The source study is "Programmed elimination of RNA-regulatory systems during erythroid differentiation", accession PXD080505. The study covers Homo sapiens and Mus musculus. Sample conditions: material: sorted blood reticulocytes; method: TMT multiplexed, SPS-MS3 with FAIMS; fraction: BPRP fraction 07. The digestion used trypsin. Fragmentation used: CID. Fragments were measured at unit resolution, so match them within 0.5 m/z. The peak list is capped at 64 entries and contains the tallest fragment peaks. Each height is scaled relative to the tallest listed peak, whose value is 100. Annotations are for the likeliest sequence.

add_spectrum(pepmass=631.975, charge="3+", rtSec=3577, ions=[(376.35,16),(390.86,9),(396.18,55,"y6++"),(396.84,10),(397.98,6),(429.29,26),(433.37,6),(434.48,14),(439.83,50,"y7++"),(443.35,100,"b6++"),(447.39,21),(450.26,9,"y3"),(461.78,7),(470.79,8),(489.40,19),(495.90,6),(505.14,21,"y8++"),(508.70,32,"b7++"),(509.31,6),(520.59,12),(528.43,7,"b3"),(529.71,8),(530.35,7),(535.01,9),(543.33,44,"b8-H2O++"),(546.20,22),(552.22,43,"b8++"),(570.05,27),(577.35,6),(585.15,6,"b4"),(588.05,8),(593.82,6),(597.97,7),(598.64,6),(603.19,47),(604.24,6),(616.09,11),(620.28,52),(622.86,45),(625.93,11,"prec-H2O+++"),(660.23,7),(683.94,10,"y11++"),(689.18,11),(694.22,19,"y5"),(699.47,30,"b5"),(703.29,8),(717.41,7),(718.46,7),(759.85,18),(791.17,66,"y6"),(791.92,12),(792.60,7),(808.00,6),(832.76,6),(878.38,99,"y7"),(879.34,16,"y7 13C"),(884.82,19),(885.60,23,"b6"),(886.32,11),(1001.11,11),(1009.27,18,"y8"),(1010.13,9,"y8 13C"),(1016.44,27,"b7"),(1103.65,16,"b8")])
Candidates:
  [TMT6plex]-GQLGNWMSPDEFQR (0.99)
Mods: a TMT 6/10/11-plex tag on the N-terminus; Bond coverage: 8 of 13; From protein: Phosphoenolpyruvate carboxykinase [GTP], mitochondrial (Pck2, Q8BH04); Neutral mass: 1892.903 Da; Order not fixed by the main ion series: G1-L3, D10-E11, F12-R14